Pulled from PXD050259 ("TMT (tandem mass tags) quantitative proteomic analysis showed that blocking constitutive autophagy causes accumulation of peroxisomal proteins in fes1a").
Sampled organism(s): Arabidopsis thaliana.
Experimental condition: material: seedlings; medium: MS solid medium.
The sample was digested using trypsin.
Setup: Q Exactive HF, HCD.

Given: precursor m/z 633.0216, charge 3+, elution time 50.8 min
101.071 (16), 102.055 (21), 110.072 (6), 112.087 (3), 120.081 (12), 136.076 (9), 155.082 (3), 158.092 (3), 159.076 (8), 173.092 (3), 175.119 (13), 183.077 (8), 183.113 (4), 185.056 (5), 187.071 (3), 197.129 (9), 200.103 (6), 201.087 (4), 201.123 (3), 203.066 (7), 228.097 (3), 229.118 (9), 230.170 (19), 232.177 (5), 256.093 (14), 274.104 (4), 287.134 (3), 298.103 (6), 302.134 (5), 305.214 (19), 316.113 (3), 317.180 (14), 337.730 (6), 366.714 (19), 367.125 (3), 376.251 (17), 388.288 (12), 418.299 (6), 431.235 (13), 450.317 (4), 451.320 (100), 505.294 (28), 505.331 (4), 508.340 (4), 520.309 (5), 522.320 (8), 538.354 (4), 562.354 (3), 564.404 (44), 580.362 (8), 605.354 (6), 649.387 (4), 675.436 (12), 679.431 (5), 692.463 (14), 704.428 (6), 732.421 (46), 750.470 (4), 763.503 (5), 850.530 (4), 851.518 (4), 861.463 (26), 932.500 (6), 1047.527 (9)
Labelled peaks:
* 451.320 = y(1) +K(+304.21)
* 564.404 = y(2) +L
* 692.463 = y(3) +Q
* 763.503 = y(4) +A
* 850.530 = y(5) +S
* 376.251 = b(1) +(+304.21)-A
* 505.294 = b(2) +E
* 732.421 = b(4) +QV
* 861.463 = b(5) +E
* 932.500 = b(6) +A
* 1047.527 = b(7) +D
* 675.436 = y(3)-NH3
* 605.354 = a(3)
* 704.428 = a(4)
* 159.076 = int(SA)
* 173.092 = int(EA-CO)
* 183.077 = int(EA-H2O)
* 185.056 = int(DS-H2O)
* 187.071 = int(AD)
* 200.103 = int(AQ)
* 201.087 = int(EA)
* 201.123 = int(VE-CO)
* 203.066 = int(DS)
* 229.118 = int(VE)
* 256.093 = int(ADS-H2O)
* 274.104 = int(ADS)
* 287.134 = int(SAQ)
* 298.103 = int(EAD-H2O)
* 316.113 = int(EAD)
* 101.071 = imm(Q)
* 102.055 = imm(E)
* 305.214 = tag ion
ID: (+304.21)-AEQVEADSAQLK(+304.21)
Confidence: secure
Competing matches: nothing close
Modifications: a TMTpro tag on the N-terminus and a TMTpro tag on K12
Chemical formula: C69[13C]14H139N17[15N]4O28
Bond coverage: 10 of 11
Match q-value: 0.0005
Measured neutral mass: 1896.043 Da
Order taken from the database: Q3-V4